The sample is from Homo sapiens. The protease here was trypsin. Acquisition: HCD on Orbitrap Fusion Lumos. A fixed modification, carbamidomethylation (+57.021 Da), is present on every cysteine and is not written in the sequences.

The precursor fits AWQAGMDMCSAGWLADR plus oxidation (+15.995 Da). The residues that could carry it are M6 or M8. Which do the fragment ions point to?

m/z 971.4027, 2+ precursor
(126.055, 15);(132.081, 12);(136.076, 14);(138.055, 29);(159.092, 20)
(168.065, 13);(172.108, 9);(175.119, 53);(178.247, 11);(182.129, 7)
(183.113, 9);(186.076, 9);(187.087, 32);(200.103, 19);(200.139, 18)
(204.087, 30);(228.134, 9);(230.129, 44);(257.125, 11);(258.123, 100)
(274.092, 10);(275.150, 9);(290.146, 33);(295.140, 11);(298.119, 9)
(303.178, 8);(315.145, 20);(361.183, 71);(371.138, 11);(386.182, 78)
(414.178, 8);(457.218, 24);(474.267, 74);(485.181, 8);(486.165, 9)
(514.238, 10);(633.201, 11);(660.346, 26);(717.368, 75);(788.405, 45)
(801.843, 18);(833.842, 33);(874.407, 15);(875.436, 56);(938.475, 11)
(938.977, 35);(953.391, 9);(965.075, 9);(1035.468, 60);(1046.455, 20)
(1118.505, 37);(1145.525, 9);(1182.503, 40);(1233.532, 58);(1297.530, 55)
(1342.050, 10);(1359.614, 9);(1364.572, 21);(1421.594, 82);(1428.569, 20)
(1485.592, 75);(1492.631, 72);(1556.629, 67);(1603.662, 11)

The modified site is M8, giving AWQAGMDM[Oxidation]CSAGWLADR. It is M8, and not M6, that fits y10 at 1182.503 and y11 at 1297.530.

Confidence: 0.99
Interpreted peaks: 159.092 immonium W | 172.108 internal QA-CO | 175.119 y1 | 200.103 internal QA | 230.129 a2 | 257.125 internal QAG | 258.123 b2 | 290.146 y2 | 315.145 internal WQ | 361.183 y3 | 386.182 b3 | 457.218 b4 | 474.267 y4 | 514.238 b5 | 660.346 y5 | 717.368 y6 | 788.405 y7 | 833.842 y15-H2O(2+) | 875.436 y8 | 1035.468 y9 | 1118.505 y10-CH4SO | 1182.503 y10 | 1233.532 y11-CH4SO | 1297.530 y11 | 1364.572 y12-CH4SO | 1421.594 y13-CH4SO | 1428.569 y12 | 1485.592 y13 | 1492.631 y14-CH4SO | 1556.629 y14